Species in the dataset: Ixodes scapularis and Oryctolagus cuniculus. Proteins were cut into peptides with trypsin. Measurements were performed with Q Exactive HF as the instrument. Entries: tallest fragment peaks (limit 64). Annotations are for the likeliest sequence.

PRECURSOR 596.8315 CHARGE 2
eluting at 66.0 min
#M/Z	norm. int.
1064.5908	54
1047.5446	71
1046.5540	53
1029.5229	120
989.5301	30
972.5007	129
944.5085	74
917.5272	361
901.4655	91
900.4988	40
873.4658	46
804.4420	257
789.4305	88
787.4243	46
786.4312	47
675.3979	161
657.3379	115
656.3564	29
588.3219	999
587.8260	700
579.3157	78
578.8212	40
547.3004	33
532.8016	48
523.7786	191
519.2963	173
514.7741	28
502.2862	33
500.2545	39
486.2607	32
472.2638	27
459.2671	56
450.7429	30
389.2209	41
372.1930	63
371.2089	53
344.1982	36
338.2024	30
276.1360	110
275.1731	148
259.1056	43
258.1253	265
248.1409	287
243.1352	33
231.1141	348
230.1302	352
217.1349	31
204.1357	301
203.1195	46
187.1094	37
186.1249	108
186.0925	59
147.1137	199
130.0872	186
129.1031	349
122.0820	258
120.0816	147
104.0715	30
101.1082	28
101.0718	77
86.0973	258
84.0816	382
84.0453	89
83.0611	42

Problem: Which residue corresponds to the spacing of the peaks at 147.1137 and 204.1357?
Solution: The interval measures 57.0220 and matches glycine (G), residue mass 57.0215.

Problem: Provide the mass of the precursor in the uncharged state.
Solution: 1191.648 Da, i.e. (m/z − 1.00728) × 2.

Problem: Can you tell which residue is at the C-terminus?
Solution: Lysine, K.

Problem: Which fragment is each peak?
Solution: 147.1137 y1, 204.1357 y2, 275.1731 y3, 519.2963 y5, 675.3979 y6, 338.2024 y6(2+), 804.4420 y7, 917.5272 y8, 459.2671 y8(2+), 1064.5908 y9, 532.8016 y9(2+), 276.1360 b2, 389.2209 b3, 989.5301 b8, 1046.5540 b9, 523.7786 b9(2+), 129.1031 y1-18, 130.0872 y1-17, 186.1249 y2-18, 187.1094 y2-17, 786.4312 y7-18, 900.4988 y8-17, 258.1253 b2-18, 371.2089 b3-18, 372.1930 b3-17, 500.2545 b4-18, 656.3564 b5-18, 657.3379 b5-17, 901.4655 b7-17, 450.7429 b7-18(2+), 972.5007 b8-17, 486.2607 b8-18(2+), 1029.5229 b9-17, 514.7741 b9-18(2+), 101.0718 a1, 248.1409 a2, 587.8260 parent-18(2+), 588.3219 parent-17(2+), 243.1352 internal IE, 84.0453 immonium E-18, 84.0816 immonium K-17, 86.0973 immonium L/I, 101.1082 immonium K, 120.0816 immonium F

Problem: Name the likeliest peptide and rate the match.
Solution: QFIERPFAGK (prob. 99%)